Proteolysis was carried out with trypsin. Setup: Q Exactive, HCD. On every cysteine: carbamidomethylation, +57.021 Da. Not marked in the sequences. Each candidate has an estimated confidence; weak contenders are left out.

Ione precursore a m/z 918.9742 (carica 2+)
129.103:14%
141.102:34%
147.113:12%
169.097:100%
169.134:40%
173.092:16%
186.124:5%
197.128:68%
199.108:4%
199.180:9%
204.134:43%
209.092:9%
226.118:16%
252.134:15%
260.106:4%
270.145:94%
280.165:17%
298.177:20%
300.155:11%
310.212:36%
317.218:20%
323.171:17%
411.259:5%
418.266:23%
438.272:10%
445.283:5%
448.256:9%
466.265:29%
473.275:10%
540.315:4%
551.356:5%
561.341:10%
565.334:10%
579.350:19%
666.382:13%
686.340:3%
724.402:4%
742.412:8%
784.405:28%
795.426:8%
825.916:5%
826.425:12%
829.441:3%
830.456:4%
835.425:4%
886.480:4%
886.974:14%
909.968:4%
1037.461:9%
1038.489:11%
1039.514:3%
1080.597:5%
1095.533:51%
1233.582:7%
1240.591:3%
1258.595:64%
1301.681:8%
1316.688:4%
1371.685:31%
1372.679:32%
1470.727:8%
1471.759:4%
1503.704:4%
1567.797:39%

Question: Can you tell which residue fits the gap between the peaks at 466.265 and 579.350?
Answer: A gap of 113.085 fits leucine or isoleucine (L/I), residue mass 113.084.

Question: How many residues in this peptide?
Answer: Its length is 17 residues.

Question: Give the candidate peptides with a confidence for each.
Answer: PATPVIYGNEETFTIGK
Reliability: confident

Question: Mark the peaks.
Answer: b2 (169.097), b3 (270.145), int(PV) (197.128), y11 (1258.595), y10 (1095.533), y2 (204.134), int(PV-CO) (169.134), y14 (1567.797), int(PVI) (310.212), a2 (141.102), y12 isotope (1372.679), y12 (1371.685), b5 (466.265), y14²⁺ (784.405), y4 (418.266), int(TPV) (298.177), y3 (317.218), b6 (579.350), int(TPV-H2O) (280.165), int(AT) (173.092), b3-H2O (252.134), y1-H2O (129.103), y6 (666.382), y1 (147.113), b6-H2O (561.341), y5 (565.334), int(PVIY) (473.275), a5 (438.272), b5-H2O (448.256), y7 (795.426), b7 (742.412), a6 (551.356), y2-H2O (186.124), y15-H2O²⁺ (825.916), int(TPVI) (411.259), parent-H2O²⁺ (909.968), b7-H2O (724.402), int(TP) (199.108), b14-NH3 (1503.704), y11-H2O (1240.591), y12²⁺ (686.340)

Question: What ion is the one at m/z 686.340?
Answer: The ion at m/z 686.340 is y12²⁺, corresponding to the last 12 residues (IYGNEETFTIGK), charge 2+.